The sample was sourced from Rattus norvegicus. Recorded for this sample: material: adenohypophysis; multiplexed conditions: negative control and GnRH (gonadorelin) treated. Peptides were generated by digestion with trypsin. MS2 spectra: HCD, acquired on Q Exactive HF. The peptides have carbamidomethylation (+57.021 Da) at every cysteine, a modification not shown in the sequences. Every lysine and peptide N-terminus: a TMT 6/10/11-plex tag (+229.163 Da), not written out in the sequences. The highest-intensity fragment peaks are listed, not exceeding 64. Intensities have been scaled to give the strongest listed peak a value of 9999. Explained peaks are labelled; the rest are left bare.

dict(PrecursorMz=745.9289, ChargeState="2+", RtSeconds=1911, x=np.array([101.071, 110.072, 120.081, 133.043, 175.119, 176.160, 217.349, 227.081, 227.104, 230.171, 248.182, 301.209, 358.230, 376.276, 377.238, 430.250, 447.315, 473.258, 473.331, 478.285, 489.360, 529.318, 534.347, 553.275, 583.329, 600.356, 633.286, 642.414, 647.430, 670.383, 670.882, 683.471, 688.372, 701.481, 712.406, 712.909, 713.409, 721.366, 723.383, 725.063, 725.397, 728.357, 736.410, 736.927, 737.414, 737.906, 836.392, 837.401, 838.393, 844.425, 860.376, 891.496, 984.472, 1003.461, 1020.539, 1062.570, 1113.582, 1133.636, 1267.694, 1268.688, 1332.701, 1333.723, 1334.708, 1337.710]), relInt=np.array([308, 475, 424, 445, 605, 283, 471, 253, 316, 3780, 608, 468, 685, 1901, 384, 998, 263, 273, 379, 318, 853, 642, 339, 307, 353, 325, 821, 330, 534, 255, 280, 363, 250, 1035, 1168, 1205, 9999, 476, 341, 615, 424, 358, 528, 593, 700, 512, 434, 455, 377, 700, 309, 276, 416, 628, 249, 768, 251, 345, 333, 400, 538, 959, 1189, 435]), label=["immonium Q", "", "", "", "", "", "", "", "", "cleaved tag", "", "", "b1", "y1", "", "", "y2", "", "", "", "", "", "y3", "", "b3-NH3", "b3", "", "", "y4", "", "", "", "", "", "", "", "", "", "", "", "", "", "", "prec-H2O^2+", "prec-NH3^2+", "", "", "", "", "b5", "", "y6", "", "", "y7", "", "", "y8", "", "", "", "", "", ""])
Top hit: QLEEDISAK 99%
Theoretical neutral mass: 1489.8394 Da
Precursor error: +2.6 ppm
Explained intensity: 25%
Bond coverage: 7 of 8